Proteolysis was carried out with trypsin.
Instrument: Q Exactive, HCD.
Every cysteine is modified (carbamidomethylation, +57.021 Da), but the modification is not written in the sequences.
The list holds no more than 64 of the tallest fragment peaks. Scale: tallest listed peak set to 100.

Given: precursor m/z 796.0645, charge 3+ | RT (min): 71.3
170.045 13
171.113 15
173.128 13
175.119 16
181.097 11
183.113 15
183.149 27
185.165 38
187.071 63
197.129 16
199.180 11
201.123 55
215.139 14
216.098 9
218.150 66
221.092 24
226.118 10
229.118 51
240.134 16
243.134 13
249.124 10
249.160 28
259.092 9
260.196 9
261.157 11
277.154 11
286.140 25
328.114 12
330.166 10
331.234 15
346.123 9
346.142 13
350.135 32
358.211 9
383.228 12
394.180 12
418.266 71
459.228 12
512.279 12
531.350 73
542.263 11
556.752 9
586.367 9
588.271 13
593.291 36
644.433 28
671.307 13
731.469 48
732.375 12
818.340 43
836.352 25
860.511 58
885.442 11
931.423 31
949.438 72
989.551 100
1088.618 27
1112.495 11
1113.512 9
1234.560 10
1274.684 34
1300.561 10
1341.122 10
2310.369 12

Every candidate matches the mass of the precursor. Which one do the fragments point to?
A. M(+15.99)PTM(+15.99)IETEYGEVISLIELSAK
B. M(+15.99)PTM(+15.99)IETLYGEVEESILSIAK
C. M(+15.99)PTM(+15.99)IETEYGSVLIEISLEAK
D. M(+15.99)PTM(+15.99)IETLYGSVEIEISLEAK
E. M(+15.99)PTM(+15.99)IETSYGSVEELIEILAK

B, i.e. M(+15.99)PTM(+15.99)IETLYGEVEESILSIAK.

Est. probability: 98%
Identified fragments: 181.10 [b(2)-CH4SO], 187.07 [int GE], 197.13 [int TL-H2O], 201.12 [y(2)-NH3], 215.14 [int TL], 218.15 [y(2)], 221.09 [int YG], 229.12 [int EV], 243.13 [int IE], 249.16 [int LY-CO], 259.09 [int EE], 277.15 [int LY], 286.14 [int GEV], 328.11 [int EES-H2O], 330.17 [int ESI], 331.23 [y(3)], 346.12 [int EES], 346.14 [b(3)], 350.14 [int YGE], 418.27 [y(4)], 459.23 [int PTM(+15.99)I], 531.35 [y(5)], 542.26 [b(5)-CH4SO], 588.27 [int PTM(+15.99)IE], 644.43 [y(6)], 671.31 [b(6)-CH4SO], 731.47 [y(7)], 818.34 [b(7)-H2O], 836.35 [b(7)], 860.51 [y(8)], 885.44 [b(8)-CH4SO], 931.42 [b(8)-H2O], 949.44 [b(8)], 989.55 [y(9)], 1088.62 [y(10)], 1112.50 [b(9)], 1234.56 [b(11)-CH4SO], 1274.68 [y(12)]